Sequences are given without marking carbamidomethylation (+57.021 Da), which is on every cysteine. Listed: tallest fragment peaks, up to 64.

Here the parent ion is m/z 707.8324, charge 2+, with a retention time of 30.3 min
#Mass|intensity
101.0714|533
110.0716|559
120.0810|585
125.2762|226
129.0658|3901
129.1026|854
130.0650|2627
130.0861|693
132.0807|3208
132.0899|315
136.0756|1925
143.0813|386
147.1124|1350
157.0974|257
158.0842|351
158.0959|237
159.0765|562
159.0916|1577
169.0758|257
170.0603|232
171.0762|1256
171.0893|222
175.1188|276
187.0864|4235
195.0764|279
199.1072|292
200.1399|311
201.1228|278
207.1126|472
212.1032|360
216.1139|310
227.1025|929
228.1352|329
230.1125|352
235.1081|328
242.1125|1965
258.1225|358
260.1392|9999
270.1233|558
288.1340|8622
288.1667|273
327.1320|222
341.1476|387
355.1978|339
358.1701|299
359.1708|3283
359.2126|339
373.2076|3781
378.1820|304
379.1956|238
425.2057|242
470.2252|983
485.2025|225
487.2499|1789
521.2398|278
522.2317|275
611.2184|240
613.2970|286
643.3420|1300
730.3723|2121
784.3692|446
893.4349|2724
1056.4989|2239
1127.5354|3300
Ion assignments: 147.1124 y1, 373.2076 y3, 487.2499 y4, 643.3420 y6, 730.3723 y7, 893.4349 y8, 1056.4989 y9, 1127.5354 y10, 288.1340 b2, 359.1708 b3, 522.2317 b4, 129.1026 y1-H2O, 130.0861 y1-NH3, 355.1978 y3-H2O, 470.2252 y4-NH3, 270.1233 b2-H2O, 260.1392 a2, 157.0974 int(GV), 199.1072 int(PE-CO), 207.1126 int(AY-CO), 212.1032 int(NP), 227.1025 int(PE), 235.1081 int(AY), 258.1225 int(WA), 327.1320 int(YY), 341.1476 int(NPE), 358.1701 int(SGVN), 485.2025 int(AYYS), 136.0756 imm Y, 159.0916 imm W
First choice: TWAYYSGVNPEK - near certain
Modified residues: none | Formula: C66H91N15O20 | Bonds covered: 8 of 11 | Protein match: ferroxidase (f5, A0A1S3NXF1) | Protein positions: 1550-1561 | Organism: Salmo salar | Stretches of unproven order: T1-W2, G7-V8, P10-E11

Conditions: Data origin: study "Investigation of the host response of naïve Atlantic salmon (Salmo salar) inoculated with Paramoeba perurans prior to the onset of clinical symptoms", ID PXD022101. Organism of origin: Salmo salar. Serum diluted in Tris/SDS buffer, reduced with DTT, FASP clean-up, iodoacetamide alkylation, trypsin digestion, C18 StageTip desalting; 60 min C18 nanoLC gradient, Q Exactive data-dependent top-12 HCD, label-free. Recorded for this sample: material: blood serum. The digesting enzyme was trypsin. Instrument and fragmentation method: Q Exactive, HCD.